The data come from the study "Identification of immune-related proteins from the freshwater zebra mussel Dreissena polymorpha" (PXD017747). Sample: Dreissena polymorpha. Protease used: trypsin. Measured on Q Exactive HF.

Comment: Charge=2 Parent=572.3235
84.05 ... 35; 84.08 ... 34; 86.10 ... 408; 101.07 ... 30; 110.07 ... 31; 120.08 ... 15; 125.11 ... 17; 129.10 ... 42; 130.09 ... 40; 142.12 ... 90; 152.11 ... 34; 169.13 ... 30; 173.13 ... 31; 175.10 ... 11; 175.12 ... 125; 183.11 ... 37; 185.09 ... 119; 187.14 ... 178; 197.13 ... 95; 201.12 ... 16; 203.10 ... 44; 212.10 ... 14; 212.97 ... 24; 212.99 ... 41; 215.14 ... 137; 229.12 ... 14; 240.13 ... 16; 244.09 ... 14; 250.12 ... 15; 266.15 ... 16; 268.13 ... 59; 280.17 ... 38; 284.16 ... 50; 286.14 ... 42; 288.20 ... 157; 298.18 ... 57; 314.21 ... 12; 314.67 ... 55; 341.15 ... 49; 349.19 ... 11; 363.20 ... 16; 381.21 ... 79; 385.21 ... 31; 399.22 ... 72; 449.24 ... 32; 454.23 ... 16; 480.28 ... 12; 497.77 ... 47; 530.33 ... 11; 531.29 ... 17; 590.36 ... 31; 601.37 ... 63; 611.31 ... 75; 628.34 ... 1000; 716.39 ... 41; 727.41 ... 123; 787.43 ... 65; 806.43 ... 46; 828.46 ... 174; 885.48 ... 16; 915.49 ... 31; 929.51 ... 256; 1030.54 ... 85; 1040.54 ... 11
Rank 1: LTTTVPNELR
Reliability: 0.99
Alternative assignments: nothing close
PTMs: none; Elemental formula: C49H86N14O17; Share of listed intensity explained: 71%; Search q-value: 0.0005; Taxon: Dreissena polymorpha; Neutral mass: 1142.632 Da; Order not shown by the fragments: L1-T2, N7-E8
Assigned peaks:
| m/z | ion |
|---|---|
| 84.05 | E-H2O immonium |
| 86.10 | L/I immonium |
| 173.13 | internal TV-CO |
| 175.12 | y1 |
| 183.11 | internal TV-H2O |
| 185.09 | internal TT-H2O |
| 187.14 | a2 |
| 197.13 | b2-H2O |
| 201.12 | internal TV |
| 203.10 | internal TT |
| 212.10 | internal PN |
| 215.14 | b2 |
| 244.09 | internal NE |
| 288.20 | y2 |
| 298.18 | b3-H2O |
| 314.67 | y5++ |
| 341.15 | internal PNE |
| 399.22 | b4-H2O |
| 454.23 | internal PNEL |
| 531.29 | y4 |
| 611.31 | y5-NH3 |
| 628.34 | y5 |
| 727.41 | y6 |
| 828.46 | y7 |
| 929.51 | y8 |